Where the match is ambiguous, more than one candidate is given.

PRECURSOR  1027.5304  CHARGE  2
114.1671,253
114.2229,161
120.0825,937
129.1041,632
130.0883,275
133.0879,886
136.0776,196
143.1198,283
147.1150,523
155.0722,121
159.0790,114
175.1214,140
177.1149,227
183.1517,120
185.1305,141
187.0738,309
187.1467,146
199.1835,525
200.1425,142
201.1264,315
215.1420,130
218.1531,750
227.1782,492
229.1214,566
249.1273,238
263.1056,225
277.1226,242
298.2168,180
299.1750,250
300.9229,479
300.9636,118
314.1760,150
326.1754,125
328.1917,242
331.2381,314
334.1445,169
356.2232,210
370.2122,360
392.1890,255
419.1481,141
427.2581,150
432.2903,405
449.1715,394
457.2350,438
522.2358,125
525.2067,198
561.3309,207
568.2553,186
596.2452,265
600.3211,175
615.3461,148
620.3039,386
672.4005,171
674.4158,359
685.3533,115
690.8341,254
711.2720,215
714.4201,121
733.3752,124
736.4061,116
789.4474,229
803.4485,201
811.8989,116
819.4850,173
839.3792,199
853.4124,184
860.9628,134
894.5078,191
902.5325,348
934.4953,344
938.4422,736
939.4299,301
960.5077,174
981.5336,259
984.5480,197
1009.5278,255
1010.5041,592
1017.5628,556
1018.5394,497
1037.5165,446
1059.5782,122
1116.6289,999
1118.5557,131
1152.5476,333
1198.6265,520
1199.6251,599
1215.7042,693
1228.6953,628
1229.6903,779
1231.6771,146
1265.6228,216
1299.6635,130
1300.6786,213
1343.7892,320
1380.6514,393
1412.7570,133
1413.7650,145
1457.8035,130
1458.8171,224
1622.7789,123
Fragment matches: 147.1150 = y(1) | 218.1531 = y(2) | 331.2381 = y(3) | 432.2903 = y(4) | 561.3309 = y(5) | 674.4158 = y(6) | 789.4474 = y(7) | 902.5325 = y(8) | 1017.5628 = y(9) | 1116.6289 = y(10) | 1215.7042 = y(11) | 1343.7892 = y(12) | 672.4005 = y(12)²⁺ | 1458.8171 = y(13) | 803.4485 = y(14)²⁺ | 860.9628 = y(15)²⁺ | 934.4953 = y(16)²⁺ | 187.0738 = b(2) | 334.1445 = b(3) | 449.1715 = b(4) | 596.2452 = b(5) | 711.2720 = b(6) | 839.3792 = b(7) | 938.4422 = b(8) | 1037.5165 = b(9) | 1152.5476 = b(10) | 1265.6228 = b(11) | 1380.6514 = b(12) | 690.8341 = b(12)²⁺ | 1622.7789 = b(14) | 811.8989 = b(14)²⁺ | 129.1041 = y(1)-H2O | 130.0883 = y(1)-NH3 | 200.1425 = y(2)-H2O | 201.1264 = y(2)-NH3 | 568.2553 = b(10)-NH3²⁺ | 853.4124 = b(15)-H2O²⁺ | 159.0790 = a(2) | 1018.5394 = precursor-H2O²⁺ | 314.1760 = internal-VVD | 328.1917 = internal-VDL | 427.2581 = internal-VVDL | 457.2350 = internal-DLDL | 525.2067 = internal-FDFD | 120.0825 = imm(F)
Top hit: GEFDFDKVVDLDLETIAK
How sure: 99%
Molecular formula: C93H144N20O32
Calculated monoisotopic mass: 2053.0256 Da
Precursor mass error: +10.1 ppm
Share of listed intensity explained: 52%
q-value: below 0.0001
Residues the ladder does not order: G1-E2

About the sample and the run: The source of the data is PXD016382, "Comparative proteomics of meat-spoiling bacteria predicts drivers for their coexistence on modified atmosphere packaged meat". Conditions of this sample: material: bacterial cells; medium: meat simulation medium; time: exponential growth phase. The sample was digested using trypsin. Instrument and fragmentation method: Q Exactive HF-X, HCD.